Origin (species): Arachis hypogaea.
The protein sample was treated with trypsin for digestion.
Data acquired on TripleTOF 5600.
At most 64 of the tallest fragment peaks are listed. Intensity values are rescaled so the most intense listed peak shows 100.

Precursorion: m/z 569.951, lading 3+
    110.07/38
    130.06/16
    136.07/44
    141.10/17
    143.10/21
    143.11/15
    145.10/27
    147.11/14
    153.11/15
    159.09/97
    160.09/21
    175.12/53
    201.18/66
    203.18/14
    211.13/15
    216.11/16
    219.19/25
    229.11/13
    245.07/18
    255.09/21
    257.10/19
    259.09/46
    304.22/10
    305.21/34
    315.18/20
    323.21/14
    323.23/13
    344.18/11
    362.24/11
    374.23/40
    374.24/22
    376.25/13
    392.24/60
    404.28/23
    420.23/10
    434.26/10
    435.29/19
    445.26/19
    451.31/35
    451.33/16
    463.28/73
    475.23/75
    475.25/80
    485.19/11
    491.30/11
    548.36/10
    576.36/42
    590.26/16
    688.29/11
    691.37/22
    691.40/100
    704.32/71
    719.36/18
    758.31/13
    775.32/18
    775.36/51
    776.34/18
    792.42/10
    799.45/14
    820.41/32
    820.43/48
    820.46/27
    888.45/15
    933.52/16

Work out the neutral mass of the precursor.
Taking the proton mass 1.00728 off the m/z and then multiplying by 3 gives 1706.831 Da.

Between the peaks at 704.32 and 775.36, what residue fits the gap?
The spacing comes out at 71.04. That corresponds to alanine (A), residue mass 71.04.

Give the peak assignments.
mz,ion
159.09,imm. W
160.09,imm. W+i
175.12,y1
229.11,LD internal
245.07,DE internal
305.21,intact tag
344.18,y2-17
392.24,b1
435.29,a2
445.26,b2-18
463.28,b2
475.25,y4
548.36,a3
576.36,b3
590.26,y5
691.40,b4
704.32,y6
758.31,y7-17
775.36,y7
820.43,b5
888.45,y8
933.52,b6

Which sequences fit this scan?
{"(+304.21)-SALDELANDGGWR": 0.99}

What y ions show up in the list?
y1, y4, y5, y6, y7 and y8.

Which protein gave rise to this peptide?
Protein kinase domain-containing protein (Ahy_A06g030454, A0A445CW92), residues 308 to 320; the same sequence is also encoded elsewhere (other genes: 1).

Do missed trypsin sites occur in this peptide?
No missed cleavages.

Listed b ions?
b1, b2, b3, b4, b5 and b6.